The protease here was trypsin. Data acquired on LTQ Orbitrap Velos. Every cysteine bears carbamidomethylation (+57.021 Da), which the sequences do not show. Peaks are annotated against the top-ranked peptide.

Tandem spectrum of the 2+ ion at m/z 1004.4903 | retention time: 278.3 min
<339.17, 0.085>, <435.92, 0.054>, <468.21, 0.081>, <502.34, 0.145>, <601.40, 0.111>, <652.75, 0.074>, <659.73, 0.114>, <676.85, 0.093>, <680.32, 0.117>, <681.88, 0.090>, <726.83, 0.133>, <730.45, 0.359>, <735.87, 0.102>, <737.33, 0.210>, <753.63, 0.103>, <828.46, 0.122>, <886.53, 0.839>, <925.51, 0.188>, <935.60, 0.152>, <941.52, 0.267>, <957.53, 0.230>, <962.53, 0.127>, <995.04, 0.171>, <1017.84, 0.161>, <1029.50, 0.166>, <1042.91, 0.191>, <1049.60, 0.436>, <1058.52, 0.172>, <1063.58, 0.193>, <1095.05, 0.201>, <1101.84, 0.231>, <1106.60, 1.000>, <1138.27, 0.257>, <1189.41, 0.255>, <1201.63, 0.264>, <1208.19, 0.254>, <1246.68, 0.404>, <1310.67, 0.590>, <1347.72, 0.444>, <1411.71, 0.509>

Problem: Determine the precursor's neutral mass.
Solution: By the relation M = (m/z − 1.00728) × 2, M is 2006.966 Da.

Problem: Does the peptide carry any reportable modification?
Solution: Yes, namely cyclisation to pyroglutamate on the N-terminus and oxidation on M8.

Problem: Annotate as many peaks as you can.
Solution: 339.17 [b3+] | 468.21 [b4+] | 502.34 [y4+] | 601.40 [y5+] | 730.45 [y6+] | 886.53 [y8+] | 1049.60 [y9+] | 1106.60 [y10+] | 1246.68 [y12-CH4SO+] | 1310.67 [y12+] | 1347.72 [y13-CH4SO+] | 1411.71 [y13+]

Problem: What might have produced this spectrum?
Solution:
- [-17.0265]-QNLEETGM[+15.9949]GYGVEVTLIR | 99%

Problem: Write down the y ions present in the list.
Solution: y4, y5, y6, y8, y9, y10, y12 and y13.